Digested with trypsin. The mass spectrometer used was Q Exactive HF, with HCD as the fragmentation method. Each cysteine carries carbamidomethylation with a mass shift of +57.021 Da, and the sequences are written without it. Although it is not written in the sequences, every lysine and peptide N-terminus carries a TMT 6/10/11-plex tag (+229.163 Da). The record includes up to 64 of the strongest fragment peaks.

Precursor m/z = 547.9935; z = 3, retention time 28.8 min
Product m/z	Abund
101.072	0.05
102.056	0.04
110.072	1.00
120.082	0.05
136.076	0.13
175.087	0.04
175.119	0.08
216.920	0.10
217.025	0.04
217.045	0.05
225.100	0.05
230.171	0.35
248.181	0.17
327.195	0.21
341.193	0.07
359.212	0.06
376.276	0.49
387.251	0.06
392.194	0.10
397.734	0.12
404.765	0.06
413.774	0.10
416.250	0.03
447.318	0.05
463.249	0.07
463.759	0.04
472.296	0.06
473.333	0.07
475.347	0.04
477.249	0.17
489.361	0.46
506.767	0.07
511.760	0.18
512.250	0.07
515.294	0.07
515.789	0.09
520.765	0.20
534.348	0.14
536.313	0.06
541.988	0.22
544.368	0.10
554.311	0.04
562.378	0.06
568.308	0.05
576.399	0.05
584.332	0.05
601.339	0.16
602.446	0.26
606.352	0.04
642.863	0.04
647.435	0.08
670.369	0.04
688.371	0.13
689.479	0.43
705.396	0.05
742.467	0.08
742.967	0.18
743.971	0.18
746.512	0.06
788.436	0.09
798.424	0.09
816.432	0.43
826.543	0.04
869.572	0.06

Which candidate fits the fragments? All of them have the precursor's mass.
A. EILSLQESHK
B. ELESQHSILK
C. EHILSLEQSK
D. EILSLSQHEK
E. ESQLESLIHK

B, namely ELESQHSILK. Tally of matched b and y ions: 3 for A, 13 for B, 2 for C, 3 for D and 5 for E.

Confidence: 0.99
Fragment assignments:
101.072	imm(Q)
102.056	imm(E)
110.072	imm(H)
225.100	internal HS
230.171	whole tag
359.212	b1
376.276	y1
404.765	y5-H2O++
413.774	y5++
472.296	b2
477.249	b6++
489.361	y2
511.760	b7-H2O++
512.250	b7-NH3++
520.765	b7++
541.988	p-H2O+++
568.308	b8-H2O++
601.339	b3
602.446	y3
670.369	b4-H2O
688.371	b4
689.479	y4
788.436	a5
798.424	b5-H2O
816.432	b5
826.543	y5